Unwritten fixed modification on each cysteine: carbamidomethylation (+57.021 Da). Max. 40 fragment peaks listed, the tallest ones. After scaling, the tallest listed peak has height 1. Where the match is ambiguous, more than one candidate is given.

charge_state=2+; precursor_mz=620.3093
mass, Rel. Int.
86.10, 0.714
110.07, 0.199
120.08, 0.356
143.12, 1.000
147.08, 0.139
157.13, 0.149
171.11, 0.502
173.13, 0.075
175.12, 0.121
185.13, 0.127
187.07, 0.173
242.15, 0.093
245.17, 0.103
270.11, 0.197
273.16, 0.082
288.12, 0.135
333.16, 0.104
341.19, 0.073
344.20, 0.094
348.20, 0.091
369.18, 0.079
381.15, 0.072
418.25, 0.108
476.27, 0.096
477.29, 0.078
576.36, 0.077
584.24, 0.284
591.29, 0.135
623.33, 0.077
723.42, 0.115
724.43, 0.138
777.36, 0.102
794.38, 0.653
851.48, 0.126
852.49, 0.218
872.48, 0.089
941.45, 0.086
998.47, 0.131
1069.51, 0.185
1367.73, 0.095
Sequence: GIAGFPLHGADGQ
Probability: 0.99
Monoisotopic mass: 1238.6044 Da; Precursor mass error: -0.3 ppm; Explained intensity: 69%; Backbone bonds with an ion: 6 of 12; Source protein: HTH-type transcriptional regulator TtgW (ttgW3, A0ABY3YYS6); Protein positions: 201-213; Organism: Streptomyces rimosus; Observed mass: 1238.604 Da
What each peak is: 86.10 (L/I immonium), 110.07 (H immonium), 120.08 (F immonium), 143.12 (a2), 147.08 (y1), 157.13 (int. IA-CO), 171.11 (b2), 185.13 (int. IA), 187.07 (y2-NH3), 242.15 (b3), 348.20 (int. PLH), 381.15 (int. HGAD), 584.24 (y6), 591.29 (int. PLHGAD), 777.36 (y8-NH3), 794.38 (y8), 941.45 (y9), 998.47 (y10), 1069.51 (y11)

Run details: The sample material stems from Streptomyces rimosus subsp. rimosus. Conditions of this sample: material: cells. The proteins had been digested by trypsin. The mass spectrometer was Q Exactive HF. Fragment peaks have been charge-reduced to 1+ wherever their charge could be determined.